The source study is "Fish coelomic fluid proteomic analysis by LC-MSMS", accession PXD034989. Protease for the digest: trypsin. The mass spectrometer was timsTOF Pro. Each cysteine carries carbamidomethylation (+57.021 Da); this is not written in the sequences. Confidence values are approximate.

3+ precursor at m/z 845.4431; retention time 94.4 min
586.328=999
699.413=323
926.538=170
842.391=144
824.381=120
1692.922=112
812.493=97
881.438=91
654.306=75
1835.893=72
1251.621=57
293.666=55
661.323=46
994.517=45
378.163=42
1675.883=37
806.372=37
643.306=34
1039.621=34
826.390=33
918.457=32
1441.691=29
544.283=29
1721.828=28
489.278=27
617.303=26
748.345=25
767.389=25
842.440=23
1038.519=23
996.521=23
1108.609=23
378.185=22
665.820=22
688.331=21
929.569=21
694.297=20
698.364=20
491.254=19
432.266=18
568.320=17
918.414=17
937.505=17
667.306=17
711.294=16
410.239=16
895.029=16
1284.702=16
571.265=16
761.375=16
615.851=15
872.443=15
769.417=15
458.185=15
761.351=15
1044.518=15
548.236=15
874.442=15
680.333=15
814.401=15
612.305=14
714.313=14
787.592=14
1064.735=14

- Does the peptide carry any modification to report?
  No.

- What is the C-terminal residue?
  R (arginine).

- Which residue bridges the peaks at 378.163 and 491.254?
  The residue mass of leucine or isoleucine (L/I) is 113.084, which matches the gap of 113.091.

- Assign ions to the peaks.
  y6^2 (293.666) | b3 (378.163) | internal-PVNV (410.239) | internal-NVDE (458.185) | y5 (489.278) | b4 (491.254) | y6-18 (568.320) | y6 (586.328) | internal-PVNVDE (654.306) | b6-18 (661.323) | y7 (699.413) | y8 (812.493) | b7-18 (824.381) | b7 (842.391) | y9 (926.538) | b9 (1038.519) | y10 (1039.621) | b11 (1251.621) | y16-17 (1675.883) | y16 (1692.922) | b16 (1835.893)

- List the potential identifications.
  TEFLSTYPVNVDEINLIPGSLGR
Confidence in the match: confident

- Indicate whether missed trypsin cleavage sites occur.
  It has none.